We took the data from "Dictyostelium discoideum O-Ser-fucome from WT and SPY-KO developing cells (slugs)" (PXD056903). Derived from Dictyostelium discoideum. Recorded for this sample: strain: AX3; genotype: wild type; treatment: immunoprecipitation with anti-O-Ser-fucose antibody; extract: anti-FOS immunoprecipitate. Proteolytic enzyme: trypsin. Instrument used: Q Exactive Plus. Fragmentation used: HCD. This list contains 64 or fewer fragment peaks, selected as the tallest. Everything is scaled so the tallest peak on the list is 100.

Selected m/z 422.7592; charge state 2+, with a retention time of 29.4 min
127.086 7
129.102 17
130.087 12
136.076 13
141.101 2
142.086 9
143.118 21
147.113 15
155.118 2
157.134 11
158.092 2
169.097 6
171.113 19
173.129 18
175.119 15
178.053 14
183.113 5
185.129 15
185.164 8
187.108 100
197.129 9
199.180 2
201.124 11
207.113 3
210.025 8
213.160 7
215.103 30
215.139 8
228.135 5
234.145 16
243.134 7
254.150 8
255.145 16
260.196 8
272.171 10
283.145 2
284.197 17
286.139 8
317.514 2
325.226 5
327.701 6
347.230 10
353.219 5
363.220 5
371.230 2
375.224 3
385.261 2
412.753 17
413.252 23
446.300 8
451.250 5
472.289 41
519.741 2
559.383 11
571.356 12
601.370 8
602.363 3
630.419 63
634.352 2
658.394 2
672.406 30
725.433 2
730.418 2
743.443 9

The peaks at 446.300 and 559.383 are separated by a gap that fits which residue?
The peaks are 113.083 apart, matching leucine or isoleucine (L/I) with residue mass 113.084.

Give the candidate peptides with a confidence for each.
* DVALVISK | high

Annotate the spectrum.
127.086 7 ?
129.102 17 y1-H2O
130.087 12 y1-NH3
136.076 13 ?
141.101 2 ?
142.086 9 ?
143.118 21 ?
147.113 15 y1
155.118 2 ?
157.134 11 ?
158.092 2 ?
169.097 6 ?
171.113 19 ?
173.129 18 ?
175.119 15 ?
178.053 14 ?
183.113 5 ?
185.129 15 ?
185.164 8 ?
187.108 100 a2
197.129 9 ?
199.180 2 ?
201.124 11 ?
207.113 3 ?
210.025 8 ?
213.160 7 ?
215.103 30 b2
215.139 8 y4-NH3++
228.135 5 ?
234.145 16 y2
243.134 7 ?
254.150 8 ?
255.145 16 ?
260.196 8 ?
272.171 10 ?
283.145 2 ?
284.197 17 VAL internal
286.139 8 b3
317.514 2 ?
325.226 5 ?
327.701 6 ?
347.230 10 y3
353.219 5 ?
363.220 5 ?
371.230 2 ?
375.224 3 ?
385.261 2 ?
412.753 17 ?
413.252 23 ?
446.300 8 y4
451.250 5 ?
472.289 41 ?
519.741 2 ?
559.383 11 y5
571.356 12 ?
601.370 8 ?
602.363 3 ?
630.419 63 y6
634.352 2 ?
658.394 2 ?
672.406 30 ?
725.433 2 ?
730.418 2 ?
743.443 9 ?

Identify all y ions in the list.
y1, y2, y3, y4, y5 and y6.